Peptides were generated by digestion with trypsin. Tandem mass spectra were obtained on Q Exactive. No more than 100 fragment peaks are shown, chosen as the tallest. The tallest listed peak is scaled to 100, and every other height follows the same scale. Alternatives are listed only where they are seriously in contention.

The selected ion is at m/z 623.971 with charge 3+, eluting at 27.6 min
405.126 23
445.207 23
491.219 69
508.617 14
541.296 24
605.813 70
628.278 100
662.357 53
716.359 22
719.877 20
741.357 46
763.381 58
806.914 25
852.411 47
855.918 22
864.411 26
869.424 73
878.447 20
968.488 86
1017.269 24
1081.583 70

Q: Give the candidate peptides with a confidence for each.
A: {"AADSSDLELVQLHGN(deam)GSR": "90%"}

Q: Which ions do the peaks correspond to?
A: 405.126 [internal DSSD]; 491.219 [y5]; 541.296 [y10^2+]; 605.813 [y11^2+]; 628.278 [y6]; 662.357 [y12^2+]; 719.877 [y13^2+]; 741.357 [y7]; 763.381 [y14^2+]; 806.914 [y15^2+]; 852.411 [y8-NH3]; 864.411 [y16^2+]; 869.424 [y8]; 968.488 [y9]; 1081.583 [y10]

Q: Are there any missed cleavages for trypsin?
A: Missed cleavages: none.

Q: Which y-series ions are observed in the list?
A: y5, y6, y7, y8, y9, y10, y11, y12, y13, y14, y15 and y16.